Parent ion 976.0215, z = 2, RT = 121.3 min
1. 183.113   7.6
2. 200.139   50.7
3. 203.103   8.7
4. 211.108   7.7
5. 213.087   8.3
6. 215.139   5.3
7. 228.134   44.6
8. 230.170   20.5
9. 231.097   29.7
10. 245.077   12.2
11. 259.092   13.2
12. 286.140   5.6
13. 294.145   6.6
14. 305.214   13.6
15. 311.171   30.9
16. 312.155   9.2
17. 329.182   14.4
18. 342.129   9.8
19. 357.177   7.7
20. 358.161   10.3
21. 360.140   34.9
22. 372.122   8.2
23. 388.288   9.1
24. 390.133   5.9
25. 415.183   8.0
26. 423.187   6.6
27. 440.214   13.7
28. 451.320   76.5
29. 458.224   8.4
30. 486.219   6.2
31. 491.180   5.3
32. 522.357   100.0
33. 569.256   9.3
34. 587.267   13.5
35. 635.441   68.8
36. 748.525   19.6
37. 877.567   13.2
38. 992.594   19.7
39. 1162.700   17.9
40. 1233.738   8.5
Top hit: NLTEEMAGLDEIIAK[+304.2071]
Match probability: 0.99
Modifications: a TMTpro tag on K15; Calculated mass: 1950.0304 Da; Explained intensity: 93%; Bonds covered: 12 of 14; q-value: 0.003; Measured neutral mass: 1950.028 Da
Ions assigned:
1. 183.113   7.6 <n/a>
2. 200.139   50.7 <a2>
3. 203.103   8.7 <internal TE-CO>
4. 211.108   7.7 <b2-NH3>
5. 213.087   8.3 <internal TE-H2O>
6. 215.139   5.3 <internal LT>
7. 228.134   44.6 <b2>
8. 230.170   20.5 <n/a>
9. 231.097   29.7 <internal TE>
10. 245.077   12.2 <internal DE>
11. 259.092   13.2 <internal EE>
12. 286.140   5.6 <internal GLD>
13. 294.145   6.6 <n/a>
14. 305.214   13.6 <whole tag>
15. 311.171   30.9 <b3-H2O>
16. 312.155   9.2 <b3-NH3>
17. 329.182   14.4 <b3>
18. 342.129   9.8 <internal TEE-H2O>
19. 357.177   7.7 <internal AGLD>
20. 358.161   10.3 <internal LDE>
21. 360.140   34.9 <internal TEE>
22. 372.122   8.2 <internal EEM-H2O>
23. 388.288   9.1 <n/a>
24. 390.133   5.9 <internal EEM>
25. 415.183   8.0 <internal GLDE>
26. 423.187   6.6 <n/a>
27. 440.214   13.7 <b4-H2O>
28. 451.320   76.5 <y1>
29. 458.224   8.4 <b4>
30. 486.219   6.2 <n/a>
31. 491.180   5.3 <internal TEEM>
32. 522.357   100.0 <y2>
33. 569.256   9.3 <b5-H2O>
34. 587.267   13.5 <b5>
35. 635.441   68.8 <y3>
36. 748.525   19.6 <y4>
37. 877.567   13.2 <y5>
38. 992.594   19.7 <y6>
39. 1162.700   17.9 <y8>
40. 1233.738   8.5 <y9>

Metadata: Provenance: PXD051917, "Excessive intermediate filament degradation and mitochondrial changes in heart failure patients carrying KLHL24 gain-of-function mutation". The specimen is from Homo sapiens. Peptides were generated by digestion with trypsin. Spectra from Orbitrap Exploris 480, fragmentation method HCD.